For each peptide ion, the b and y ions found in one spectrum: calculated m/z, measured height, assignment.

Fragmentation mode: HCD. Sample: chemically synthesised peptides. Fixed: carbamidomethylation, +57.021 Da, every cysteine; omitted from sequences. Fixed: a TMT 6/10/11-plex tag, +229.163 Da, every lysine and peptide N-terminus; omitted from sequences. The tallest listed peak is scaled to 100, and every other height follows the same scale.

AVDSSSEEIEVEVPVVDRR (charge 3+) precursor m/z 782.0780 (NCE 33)
166.114   100 [y2++]
175.119   40 [y1]
331.220   80 [y2]
371.222   40 [y6++]
420.756   40 [y7++]
515.303   40 [b3]
534.812   20 [y9++]
741.437   40 [y6]
776.399   80 [b6]
905.441   20 [b7]
1034.484   40 [b8]

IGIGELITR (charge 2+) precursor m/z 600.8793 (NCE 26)
175.119   85 [y1]
276.167   9 [y2]
343.254   92 [b1]
389.251   5 [y3]
400.276   18 [b2]
502.335   90 [y4]
513.360   31 [b3]
570.381   8 [b4]
631.377   4 [y5]
688.399   38 [y6]
699.424   98 [b5]
812.508   52 [b6]
858.504   100 [y8]
925.592   50 [b7]
1026.640   38 [b8]

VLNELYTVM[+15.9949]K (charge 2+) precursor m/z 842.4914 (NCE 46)
329.239   100 [b1]
376.276   29 [y1]
442.323   40 [b2]
523.311   1 [y2]
556.366   45 [b3]
685.408   61 [b4]
798.492   22 [b5]
961.556   7 [b6]
1062.603   3 [b7]

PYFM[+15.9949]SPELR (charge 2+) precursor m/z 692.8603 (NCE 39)
175.119   57 [y1]
288.203   100 [y2]
327.223   2 [b1]
490.286   26 [b2]
514.298   23 [y4]
601.330   10 [y5]
637.355   22 [b3]
784.390   3 [b4]
871.422   3 [b5]
1097.517   2 [b7]

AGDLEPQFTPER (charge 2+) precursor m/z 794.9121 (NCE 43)
175.119   59 [y1]
301.207   20 [b1]
304.162   2 [y2]
358.229   10 [b2]
401.214   24 [y3]
473.256   100 [b3]
502.262   5 [y4]
586.340   22 [b4]
649.330   3 [y5]
715.382   42 [b5]
812.435   3 [b6]
874.442   20 [y7]
940.494   6 [b7]
1116.568   6 [y9]

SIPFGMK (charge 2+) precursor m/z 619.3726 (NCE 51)
317.202   100 [b1]
376.276   13 [y1]
430.286   12 [b2]
507.316   4 [y2]
564.338   9 [y3]
711.406   4 [y4]
808.459   3 [y5]

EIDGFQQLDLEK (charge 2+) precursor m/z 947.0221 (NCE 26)
359.213   24 [b1]
376.276   33 [y1]
472.297   18 [b2]
505.318   14 [y2]
587.324   100 [b3]
618.402   58 [y3]
644.345   6 [b4]
733.429   17 [y4]
767.919   2 [y11++]
791.414   16 [b5]
846.513   12 [y5]
919.472   18 [b6]
974.572   13 [y6]
1047.531   12 [b7]
1102.631   10 [y7]
1160.615   10 [b8]
1249.699   3 [y8]
1275.642   39 [b9]
1306.720   62 [y9]
1388.726   7 [b10]
1421.747   14 [y10]
1517.769   14 [b11]
1534.831   10 [y11]

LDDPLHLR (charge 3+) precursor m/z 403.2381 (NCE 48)
175.119   100 [y1]
213.135   18 [y3++]
288.203   47 [y2]
343.254   36 [b1]
425.262   43 [y3]
458.281   89 [b2]
538.346   15 [y4]
573.308   79 [b3]
635.399   4 [y5]
670.361   2 [b4]

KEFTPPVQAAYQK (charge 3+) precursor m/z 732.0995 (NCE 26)
252.671   2 [y2++]
294.218   1 [b1++]
334.202   6 [y3++]
358.739   9 [b2++]
369.721   1 [y4++]
376.276   25 [y1]
405.240   1 [y5++]
432.273   10 [b3++]
469.269   5 [y6++]
482.797   53 [b4++]
504.334   35 [y2]
531.323   8 [b5++]
567.329   2 [y8++]
579.850   7 [b6++]
587.428   1 [b1]
615.856   100 [y9++]
629.384   53 [b7++]
666.380   4 [y10++]
667.398   47 [y3]
693.413   74 [b8++]
716.471   2 [b2]
728.932   73 [b9++]
738.435   39 [y4]
764.450   60 [b10++]
809.472   27 [y5]
845.982   13 [b11++]
863.539   4 [b3]
910.011   5 [b12++]
937.530   14 [y6]
964.587   29 [b4]
1036.599   3 [y7]
1133.652   6 [y8]
1230.704   7 [y9]
1257.761   4 [b7]

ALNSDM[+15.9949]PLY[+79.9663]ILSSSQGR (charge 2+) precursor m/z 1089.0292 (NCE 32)
175.119   16 [y1]
232.140   11 [y2]
301.207   40 [b1]
360.199   9 [y3]
414.291   38 [b2]
447.231   12 [y4]
528.334   26 [b3]
534.263   14 [y5]
615.366   11 [b4]
621.295   23 [y6]
730.393   100 [b5]
734.379   15 [y7]
847.463   11 [y8]
877.429   19 [b6]
974.481   2 [b7]
1087.566   3 [b8]
1203.577   2 [y10]
1300.630   24 [y11]
1330.595   3 [b9]
1443.679   3 [b10]
1447.665   10 [y12]

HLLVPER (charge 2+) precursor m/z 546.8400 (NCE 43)
175.119   100 [y1]
304.162   2 [y2]
367.229   66 [b1]
401.214   36 [y3]
480.313   62 [b2]
500.283   10 [y4]
593.397   46 [b3]
613.367   14 [y5]
692.466   15 [b4]
726.451   22 [y6]
918.561   3 [b6]

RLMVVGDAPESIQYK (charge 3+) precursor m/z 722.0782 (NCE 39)
193.639   2 [b1++]
270.173   1 [y2++]
315.702   4 [b3++]
365.236   7 [b4++]
376.276   79 [y1]
386.271   7 [b1]
414.770   4 [b5++]
443.281   3 [b6++]
499.355   2 [b2]
500.794   100 [b7++]
536.313   16 [b8++]
539.339   68 [y2]
547.308   2 [y7++]
584.839   9 [b9++]
630.396   4 [b3]
649.360   16 [b10++]
667.398   50 [y3]
692.876   5 [b11++]
729.464   5 [b4]
780.482   11 [y4]
828.533   2 [b5]
867.514   13 [y5]
885.554   3 [b6]
996.556   5 [y6]
1000.581   32 [b7]
1071.618   8 [b8]
1093.609   4 [y7]